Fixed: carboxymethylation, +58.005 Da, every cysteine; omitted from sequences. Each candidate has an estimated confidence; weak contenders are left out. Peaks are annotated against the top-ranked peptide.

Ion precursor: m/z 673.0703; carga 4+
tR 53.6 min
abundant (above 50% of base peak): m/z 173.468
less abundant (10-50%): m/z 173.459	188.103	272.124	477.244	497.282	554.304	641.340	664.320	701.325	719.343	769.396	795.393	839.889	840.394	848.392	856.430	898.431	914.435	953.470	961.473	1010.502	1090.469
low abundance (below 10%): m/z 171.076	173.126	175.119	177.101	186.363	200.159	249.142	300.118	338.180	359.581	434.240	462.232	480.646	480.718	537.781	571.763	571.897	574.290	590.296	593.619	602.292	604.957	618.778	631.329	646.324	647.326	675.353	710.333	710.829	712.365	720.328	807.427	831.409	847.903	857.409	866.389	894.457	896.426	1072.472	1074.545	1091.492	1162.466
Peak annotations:
m/z 641.340: y7
m/z 840.394: b9-NH3
m/z 769.396: y9
m/z 719.343: y16²⁺
m/z 953.470: y11
m/z 497.282: y5
m/z 554.304: y6
m/z 914.435: b10
m/z 856.430: y10
m/z 1010.502: y12
m/z 839.889: y19²⁺
m/z 477.244: y11²⁺
m/z 857.409: b9
m/z 647.326: b7
m/z 434.240: a5
m/z 462.232: b5
m/z 896.426: b10-H2O
m/z 710.829: y16-NH3²⁺
m/z 590.296: b6
m/z 710.333: y16-H2O²⁺
m/z 712.365: y8
m/z 300.118: internal-P(ox)GE
m/z 249.142: y5²⁺
m/z 177.101: a2
m/z 175.119: y1
Possible peptides:
1. GFSGLQGPP(ox)GPPGSP(ox)GEQGPSGASGPAGPR - 60%
2. GFSGLQGPP(ox)GPP(ox)GSPGEQGPSGASGPAGPR - 5%
3. something unlisted - 35%
Localization is not certain.

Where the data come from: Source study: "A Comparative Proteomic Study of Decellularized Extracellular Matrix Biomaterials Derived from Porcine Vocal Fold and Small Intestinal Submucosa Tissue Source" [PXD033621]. Source species: Sus scrofa. Sample details: material: vocal fold; treatment: decellularized. The proteins were cleaved with trypsin. The spectra were recorded on Orbitrap Fusion.